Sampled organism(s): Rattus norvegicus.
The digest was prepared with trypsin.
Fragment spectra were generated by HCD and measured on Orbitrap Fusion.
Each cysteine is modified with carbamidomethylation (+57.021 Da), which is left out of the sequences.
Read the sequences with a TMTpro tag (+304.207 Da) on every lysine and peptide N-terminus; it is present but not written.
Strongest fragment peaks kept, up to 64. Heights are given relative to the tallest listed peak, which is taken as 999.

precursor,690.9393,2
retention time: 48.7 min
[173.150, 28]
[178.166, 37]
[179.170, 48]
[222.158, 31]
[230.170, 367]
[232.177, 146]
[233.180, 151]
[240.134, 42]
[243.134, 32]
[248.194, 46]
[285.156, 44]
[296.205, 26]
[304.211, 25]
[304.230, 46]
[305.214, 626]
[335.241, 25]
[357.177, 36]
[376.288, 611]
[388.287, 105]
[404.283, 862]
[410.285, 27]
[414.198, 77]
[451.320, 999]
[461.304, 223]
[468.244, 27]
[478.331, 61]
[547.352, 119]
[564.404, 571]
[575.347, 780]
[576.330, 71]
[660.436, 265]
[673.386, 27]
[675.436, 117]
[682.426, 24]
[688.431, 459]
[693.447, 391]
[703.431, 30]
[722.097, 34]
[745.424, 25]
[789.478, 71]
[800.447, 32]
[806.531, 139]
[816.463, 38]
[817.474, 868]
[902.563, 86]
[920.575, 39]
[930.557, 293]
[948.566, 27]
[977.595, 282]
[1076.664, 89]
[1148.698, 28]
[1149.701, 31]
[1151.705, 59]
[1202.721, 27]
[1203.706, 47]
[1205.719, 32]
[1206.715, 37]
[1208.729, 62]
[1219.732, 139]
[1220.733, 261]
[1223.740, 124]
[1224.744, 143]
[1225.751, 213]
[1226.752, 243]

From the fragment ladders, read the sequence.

The precursor at m/z 690.9393 with charge 2+ has a neutral mass of 1379.864 Da.

We read the y series from the C-terminus, starting from water plus a proton (19.018):
y1 451.320: +432.302 = K(+304.21)
y2 564.404: +113.084 = L/I
y3 693.447: +129.043 = E
y4 806.531: +113.084 = L/I
y5 920.575: +114.044 = N
y6 977.595: +57.020 = G
From the last y ion to the intact peptide (MH+): 403.28 = V with the terminal +304.21

The b-ion series, read from the N-terminus, with a start of 1.007 (one proton):
b1 404.283: +403.276 = V with the terminal +304.21
b2 461.304: +57.021 = G
b3 575.347: +114.043 = N
b4 688.431: +113.084 = L/I
b5 817.474: +129.043 = E
b6 930.557: +113.083 = L/I
Delta mass, final b ion to full peptide (MH+ minus water): 432.30 = K(+304.21)

VGNIEIK is the matched peptide, and its calculated mass is 1379.863 Da. The mass differences alone cannot distinguish L from I.

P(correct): 99%
Identified fragments: 451.320 (y1+), 564.404 (y2+), 693.447 (y3+), 806.531 (y4+), 920.575 (y5+), 977.595 (y6+), 404.283 (b1+), 461.304 (b2+), 575.347 (b3+), 688.431 (b4+), 817.474 (b5+), 930.557 (b6+), 675.436 (y3-H2O+), 902.563 (y5-H2O+), 800.447 (b5-NH3+), 376.288 (a1+), 547.352 (a3+), 660.436 (a4+), 789.478 (a5+), 682.426 (precursor-NH3++), 243.134 (int IE), 285.156 (int GNI), 357.177 (int NIE), 414.198 (int GNIE), 305.214 (cleaved tag)